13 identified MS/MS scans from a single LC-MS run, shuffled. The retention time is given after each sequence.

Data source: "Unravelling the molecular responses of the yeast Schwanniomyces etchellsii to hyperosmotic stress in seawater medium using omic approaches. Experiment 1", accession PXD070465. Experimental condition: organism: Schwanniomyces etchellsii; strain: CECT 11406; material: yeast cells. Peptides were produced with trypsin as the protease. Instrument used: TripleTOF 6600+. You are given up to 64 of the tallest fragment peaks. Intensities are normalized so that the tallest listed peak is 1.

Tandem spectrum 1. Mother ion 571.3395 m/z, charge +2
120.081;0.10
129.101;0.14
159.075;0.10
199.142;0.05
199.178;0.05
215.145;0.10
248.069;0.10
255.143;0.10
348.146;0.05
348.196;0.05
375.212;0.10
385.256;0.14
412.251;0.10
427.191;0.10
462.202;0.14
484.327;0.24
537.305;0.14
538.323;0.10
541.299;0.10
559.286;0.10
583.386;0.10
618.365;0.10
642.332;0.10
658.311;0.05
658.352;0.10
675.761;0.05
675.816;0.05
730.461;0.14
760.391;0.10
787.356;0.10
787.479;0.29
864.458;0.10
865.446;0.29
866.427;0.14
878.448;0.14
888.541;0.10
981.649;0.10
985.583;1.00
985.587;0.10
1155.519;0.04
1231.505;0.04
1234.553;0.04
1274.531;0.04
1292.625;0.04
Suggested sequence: GVPTGFVVPIR - very strong
Fragment ions:
ion	m/z
immonium F	120.081
a2	129.101
internal-TG	159.075
internal-VV	199.142
y3	385.256
y4	484.327
b6	559.286
y5	583.386
b7	658.352
y6	730.461
y7	787.479
y8	888.541
y9	985.583
RT: 24.9 min

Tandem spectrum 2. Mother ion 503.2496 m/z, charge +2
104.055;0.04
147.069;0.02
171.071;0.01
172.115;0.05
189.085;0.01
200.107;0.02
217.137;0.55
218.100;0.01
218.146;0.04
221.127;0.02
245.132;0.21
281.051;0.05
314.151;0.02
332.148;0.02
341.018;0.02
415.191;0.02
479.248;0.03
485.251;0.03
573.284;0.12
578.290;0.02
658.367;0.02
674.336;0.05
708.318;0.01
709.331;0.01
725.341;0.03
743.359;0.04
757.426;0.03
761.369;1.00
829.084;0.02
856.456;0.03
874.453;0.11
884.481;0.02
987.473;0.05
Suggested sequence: MISTPEEAK - very strong
Fragment ions:
ion	m/z
immonium M	104.055
a2	217.137
y2	218.146
b2	245.132
b3-H2O	314.151
y5	573.284
y6	674.336
y7-H2O	743.359
y7	761.369
y8	874.453
RT: 8.3 min

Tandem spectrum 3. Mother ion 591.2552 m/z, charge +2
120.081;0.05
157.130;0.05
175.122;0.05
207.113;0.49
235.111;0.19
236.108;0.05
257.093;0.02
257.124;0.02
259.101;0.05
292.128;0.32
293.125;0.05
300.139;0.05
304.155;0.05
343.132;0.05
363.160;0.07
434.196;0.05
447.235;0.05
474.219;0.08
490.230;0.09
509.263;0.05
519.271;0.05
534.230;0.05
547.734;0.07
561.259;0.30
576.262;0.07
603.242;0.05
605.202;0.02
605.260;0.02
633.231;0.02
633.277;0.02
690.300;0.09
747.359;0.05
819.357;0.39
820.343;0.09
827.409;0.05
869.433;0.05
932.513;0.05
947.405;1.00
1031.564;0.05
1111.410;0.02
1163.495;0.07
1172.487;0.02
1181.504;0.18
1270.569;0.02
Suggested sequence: SFGAEEAGEER - very strong
Fragment ions:
ion	m/z
immonium F	120.081
y1	175.122
a2	207.113
b2	235.111
b3	292.128
b4	363.160
y4	490.230
y10++	547.734
y5	561.259
b6-H2O	603.242
y6	690.300
y7	819.357
y9	947.405
p	1181.504
RT: 8.8 min

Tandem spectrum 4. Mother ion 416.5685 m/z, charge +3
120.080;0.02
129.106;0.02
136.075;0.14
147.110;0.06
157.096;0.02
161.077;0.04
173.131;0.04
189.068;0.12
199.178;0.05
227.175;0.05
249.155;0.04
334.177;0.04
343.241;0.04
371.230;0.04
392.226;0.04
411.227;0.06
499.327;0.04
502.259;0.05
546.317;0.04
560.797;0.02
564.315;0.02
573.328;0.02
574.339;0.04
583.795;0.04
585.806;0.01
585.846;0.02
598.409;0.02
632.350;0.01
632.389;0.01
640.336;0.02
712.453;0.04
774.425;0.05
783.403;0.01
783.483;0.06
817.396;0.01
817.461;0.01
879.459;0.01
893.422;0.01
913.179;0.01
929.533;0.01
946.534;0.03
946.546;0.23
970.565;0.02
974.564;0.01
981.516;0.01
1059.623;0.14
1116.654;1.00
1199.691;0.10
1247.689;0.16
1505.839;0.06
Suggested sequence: MGLYANVRPVK - very strong
Fragment ions:
ion	m/z
immonium Y	136.075
y1	147.110
a2	161.077
b2	189.068
internal-GLY	334.177
y3	343.241
y4	499.327
y5	598.409
y6	712.453
y7	783.483
y8-NH3	929.533
y8	946.546
y9	1059.623
y10	1116.654
p	1247.689
RT: 14.2 min

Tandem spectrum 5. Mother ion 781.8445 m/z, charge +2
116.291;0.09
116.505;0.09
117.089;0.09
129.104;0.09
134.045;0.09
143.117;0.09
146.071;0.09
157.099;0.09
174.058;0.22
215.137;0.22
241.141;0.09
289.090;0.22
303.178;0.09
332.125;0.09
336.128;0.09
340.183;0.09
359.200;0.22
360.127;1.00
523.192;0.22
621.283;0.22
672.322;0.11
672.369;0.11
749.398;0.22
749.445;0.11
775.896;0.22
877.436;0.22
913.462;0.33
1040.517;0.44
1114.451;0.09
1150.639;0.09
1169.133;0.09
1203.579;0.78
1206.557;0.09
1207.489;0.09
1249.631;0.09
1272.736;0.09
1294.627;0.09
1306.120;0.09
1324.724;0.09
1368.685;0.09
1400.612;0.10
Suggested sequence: [Acetyl]-MDAYYEFLEPSR - very strong
Fragment ions:
ion	m/z
b1	174.058
b2	289.090
a3	332.125
y3	359.200
b3	360.127
b4	523.192
y7	877.436
y8	1040.517
y9	1203.579
RT: 37.3 min

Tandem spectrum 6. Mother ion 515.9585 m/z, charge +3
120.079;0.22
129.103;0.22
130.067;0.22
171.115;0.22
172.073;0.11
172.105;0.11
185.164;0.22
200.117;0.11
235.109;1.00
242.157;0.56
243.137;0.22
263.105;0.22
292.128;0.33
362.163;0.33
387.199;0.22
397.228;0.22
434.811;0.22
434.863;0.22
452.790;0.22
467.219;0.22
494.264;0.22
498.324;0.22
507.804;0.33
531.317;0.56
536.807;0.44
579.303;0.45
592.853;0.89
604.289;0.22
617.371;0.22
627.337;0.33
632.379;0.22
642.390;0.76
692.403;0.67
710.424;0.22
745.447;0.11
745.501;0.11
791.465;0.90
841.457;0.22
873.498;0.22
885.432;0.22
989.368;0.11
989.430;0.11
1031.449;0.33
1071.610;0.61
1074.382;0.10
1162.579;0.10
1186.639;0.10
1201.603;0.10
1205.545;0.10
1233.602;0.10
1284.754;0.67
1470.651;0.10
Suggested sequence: DFVLPTQIIDRTK - very strong
Fragment ions:
ion	m/z
immonium F	120.079
y1-H2O	129.103
a2	235.109
b2	263.105
y10++	592.853
y5	632.379
y11++	642.390
y6	745.447
y7	873.498
y9	1071.610
RT: 27.1 min

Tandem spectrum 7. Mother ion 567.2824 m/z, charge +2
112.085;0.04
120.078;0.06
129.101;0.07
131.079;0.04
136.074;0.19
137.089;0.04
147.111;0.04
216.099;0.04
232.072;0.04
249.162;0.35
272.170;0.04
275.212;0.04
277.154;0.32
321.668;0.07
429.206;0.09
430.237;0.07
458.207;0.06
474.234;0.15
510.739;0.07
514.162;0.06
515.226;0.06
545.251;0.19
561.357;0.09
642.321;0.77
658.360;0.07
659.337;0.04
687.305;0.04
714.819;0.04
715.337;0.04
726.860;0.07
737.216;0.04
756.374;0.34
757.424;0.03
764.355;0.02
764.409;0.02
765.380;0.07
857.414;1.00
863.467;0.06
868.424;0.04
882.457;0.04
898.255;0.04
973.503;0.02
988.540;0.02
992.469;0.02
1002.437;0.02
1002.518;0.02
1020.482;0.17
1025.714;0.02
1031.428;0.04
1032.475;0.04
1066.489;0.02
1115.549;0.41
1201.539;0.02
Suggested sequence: IYTNPDGTPR - very strong
Fragment ions:
ion	m/z
immonium Y	136.074
internal-TN	216.099
a2	249.162
y2	272.170
b2	277.154
y6++	321.668
y8++	429.206
y4	430.237
b4-H2O	474.234
y9++	510.739
y6	642.321
b6-NH3	687.305
y7	756.374
y8	857.414
y9	1020.482
RT: 8.1 min

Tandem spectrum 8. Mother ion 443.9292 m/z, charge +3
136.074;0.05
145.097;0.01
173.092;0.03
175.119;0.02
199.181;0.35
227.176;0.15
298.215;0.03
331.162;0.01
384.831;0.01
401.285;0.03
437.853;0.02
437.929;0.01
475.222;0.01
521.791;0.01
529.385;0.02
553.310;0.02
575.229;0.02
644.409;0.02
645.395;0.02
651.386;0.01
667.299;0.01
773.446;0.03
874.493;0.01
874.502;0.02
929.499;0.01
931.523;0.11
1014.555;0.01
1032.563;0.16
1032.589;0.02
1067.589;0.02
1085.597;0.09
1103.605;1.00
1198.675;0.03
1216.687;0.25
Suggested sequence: LLATGTEDKLIR - very strong
Fragment ions:
ion	m/z
internal-AT-CO	145.097
internal-AT	173.092
y1	175.119
a2	199.181
b2	227.176
b3	298.215
internal-ATGT	331.162
y3	401.285
p-H2O+++	437.929
b10++	521.791
y4	529.385
y5	644.409
y6	773.446
y7	874.502
b9	929.499
y8	931.523
y9-H2O	1014.555
y9	1032.563
y10-H2O	1085.597
y10	1103.605
y11-H2O	1198.675
y11	1216.687
RT: 15.0 min

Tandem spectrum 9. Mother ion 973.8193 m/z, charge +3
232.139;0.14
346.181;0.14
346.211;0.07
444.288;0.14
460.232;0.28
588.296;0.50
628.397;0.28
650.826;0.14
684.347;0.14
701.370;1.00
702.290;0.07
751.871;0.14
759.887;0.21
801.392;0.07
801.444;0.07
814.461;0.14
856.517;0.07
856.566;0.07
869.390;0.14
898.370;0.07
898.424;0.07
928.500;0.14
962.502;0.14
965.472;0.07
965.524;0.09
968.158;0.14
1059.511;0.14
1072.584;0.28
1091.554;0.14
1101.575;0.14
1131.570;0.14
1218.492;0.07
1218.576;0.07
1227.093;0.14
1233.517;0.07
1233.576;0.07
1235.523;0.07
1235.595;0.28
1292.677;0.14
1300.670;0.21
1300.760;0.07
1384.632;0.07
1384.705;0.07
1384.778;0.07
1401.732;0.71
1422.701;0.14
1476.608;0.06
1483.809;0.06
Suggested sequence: KLTTALDLDTNNTPEGSGYNILQNNGR - very strong
Fragment ions:
ion	m/z
y2	232.139
y3	346.181
b4	444.288
y4	460.232
y5	588.296
b6	628.397
y6-NH3	684.347
y6	701.370
y15-H2O++	801.392
y7	814.461
b8	856.517
y8	928.500
p-NH3+++	968.158
b10	1072.584
y9	1091.554
y10-NH3	1131.570
y11-NH3	1218.576
y11	1235.595
b12	1300.670
b13-NH3	1384.705
b13	1401.732
RT: 24.7 min

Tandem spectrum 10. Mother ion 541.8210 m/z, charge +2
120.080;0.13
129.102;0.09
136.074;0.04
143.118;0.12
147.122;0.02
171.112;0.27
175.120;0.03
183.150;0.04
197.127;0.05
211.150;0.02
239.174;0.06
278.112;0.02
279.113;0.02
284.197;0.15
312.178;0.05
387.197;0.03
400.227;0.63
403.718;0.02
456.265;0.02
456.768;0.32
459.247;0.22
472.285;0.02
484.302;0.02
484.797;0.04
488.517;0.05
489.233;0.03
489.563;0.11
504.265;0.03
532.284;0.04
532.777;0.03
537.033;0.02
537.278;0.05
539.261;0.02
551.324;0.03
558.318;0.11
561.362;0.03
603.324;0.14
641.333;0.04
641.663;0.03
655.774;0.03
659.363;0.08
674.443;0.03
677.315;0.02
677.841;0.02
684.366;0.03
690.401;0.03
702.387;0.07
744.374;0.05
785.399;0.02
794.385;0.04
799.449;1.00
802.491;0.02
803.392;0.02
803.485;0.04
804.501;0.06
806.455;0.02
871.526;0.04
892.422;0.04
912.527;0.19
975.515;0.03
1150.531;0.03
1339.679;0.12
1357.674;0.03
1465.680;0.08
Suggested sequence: AVLPVAAQWK - very strong
Fragment ions:
ion	m/z
y1-H2O	129.102
a2	143.118
b2	171.112
internal-PV	197.127
b3	284.197
y7++	400.227
y8++	456.768
y4	532.284
y5	603.324
y6	702.387
y7	799.449
y8	912.527
RT: 22.0 min

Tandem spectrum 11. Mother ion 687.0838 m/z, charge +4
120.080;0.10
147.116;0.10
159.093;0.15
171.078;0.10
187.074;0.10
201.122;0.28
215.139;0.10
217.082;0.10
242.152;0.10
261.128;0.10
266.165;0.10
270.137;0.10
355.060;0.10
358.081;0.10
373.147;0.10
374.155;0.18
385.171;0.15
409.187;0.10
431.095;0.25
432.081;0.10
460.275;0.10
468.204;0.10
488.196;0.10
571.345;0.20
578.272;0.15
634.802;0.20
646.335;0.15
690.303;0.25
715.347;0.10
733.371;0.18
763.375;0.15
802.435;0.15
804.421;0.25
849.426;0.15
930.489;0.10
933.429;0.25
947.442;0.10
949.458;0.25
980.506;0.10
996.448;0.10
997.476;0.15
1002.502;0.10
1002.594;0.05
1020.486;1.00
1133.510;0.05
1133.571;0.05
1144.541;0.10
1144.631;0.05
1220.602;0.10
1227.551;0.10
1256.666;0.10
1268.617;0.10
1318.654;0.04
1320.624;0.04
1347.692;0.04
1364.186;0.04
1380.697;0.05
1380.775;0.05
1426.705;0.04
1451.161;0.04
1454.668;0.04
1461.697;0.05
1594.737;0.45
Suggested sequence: HKWGNTQTSDLWASLSEASGEDVVK - very strong
Fragment ions:
ion	m/z
immonium W	159.093
b2	266.165
y4	460.275
b10++	578.272
b11++	634.802
y6	646.335
y7	733.371
b13++	763.375
y8	804.421
y18++	947.442
y10	1020.486
y11	1133.571
y12	1220.602
b11	1268.617
b12	1454.668
b14-H2O	1594.737
RT: 27.3 min

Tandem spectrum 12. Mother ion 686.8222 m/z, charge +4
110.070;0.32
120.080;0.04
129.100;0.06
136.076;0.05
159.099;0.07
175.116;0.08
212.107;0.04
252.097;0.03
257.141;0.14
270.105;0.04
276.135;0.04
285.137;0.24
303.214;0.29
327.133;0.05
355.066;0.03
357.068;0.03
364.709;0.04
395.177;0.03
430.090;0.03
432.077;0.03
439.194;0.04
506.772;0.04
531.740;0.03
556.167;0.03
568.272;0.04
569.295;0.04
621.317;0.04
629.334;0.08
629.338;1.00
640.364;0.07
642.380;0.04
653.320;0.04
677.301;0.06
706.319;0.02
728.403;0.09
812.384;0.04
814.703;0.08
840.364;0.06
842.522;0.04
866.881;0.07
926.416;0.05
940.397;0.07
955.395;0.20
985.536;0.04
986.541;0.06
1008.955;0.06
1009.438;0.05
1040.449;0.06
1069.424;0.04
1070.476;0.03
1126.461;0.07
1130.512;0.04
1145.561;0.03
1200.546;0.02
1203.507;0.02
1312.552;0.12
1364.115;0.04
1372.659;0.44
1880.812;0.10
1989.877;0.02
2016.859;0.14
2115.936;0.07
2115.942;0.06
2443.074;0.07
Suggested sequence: HFQYTYDNGWKYEFHVPNDKR - very strong
Fragment ions:
ion	m/z
immonium H	110.070
immonium F	120.080
immonium Y	136.076
y1	175.116
a2	257.141
internal-FQ	276.135
b2	285.137
y2	303.214
y6++	364.709
b3-H2O	395.177
y8++	506.772
y5	629.338
b5	677.301
y6	728.403
b19+++	814.703
b6	840.364
b13++	866.881
b14++	940.397
b7	955.395
b15++	1008.955
b8	1069.424
b9	1126.461
b10	1312.552
b15	2016.859
b16	2115.936
y19-NH3	2443.074
RT: 20.0 min

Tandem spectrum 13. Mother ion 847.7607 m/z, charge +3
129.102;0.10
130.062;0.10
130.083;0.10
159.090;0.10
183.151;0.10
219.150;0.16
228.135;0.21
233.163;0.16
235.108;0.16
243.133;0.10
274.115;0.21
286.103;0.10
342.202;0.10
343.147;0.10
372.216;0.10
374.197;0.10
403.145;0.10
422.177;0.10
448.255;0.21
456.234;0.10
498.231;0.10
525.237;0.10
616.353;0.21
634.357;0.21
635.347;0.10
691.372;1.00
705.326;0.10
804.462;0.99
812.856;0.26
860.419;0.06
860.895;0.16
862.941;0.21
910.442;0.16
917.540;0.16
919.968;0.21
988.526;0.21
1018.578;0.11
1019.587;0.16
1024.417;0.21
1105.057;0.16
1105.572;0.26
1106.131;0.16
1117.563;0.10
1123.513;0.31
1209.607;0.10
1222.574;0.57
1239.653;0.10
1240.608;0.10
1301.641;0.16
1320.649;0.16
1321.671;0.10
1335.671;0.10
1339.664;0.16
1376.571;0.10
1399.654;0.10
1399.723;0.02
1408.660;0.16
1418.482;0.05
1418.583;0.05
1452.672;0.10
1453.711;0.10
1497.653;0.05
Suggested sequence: SWTDEKNYVVWDTILGSVSSVR - very strong
Fragment ions:
ion	m/z
immonium W	159.090
b2	274.115
b7-H2O++	422.177
y4	448.255
y6-H2O	616.353
y6	634.357
y7	691.372
y8	804.462
b13++	812.856
b14-H2O++	860.419
b14-NH3++	860.895
y9	917.540
y10	1018.578
b8	1024.417
b9	1123.513
b10	1222.574
b11	1408.660
RT: 38.4 min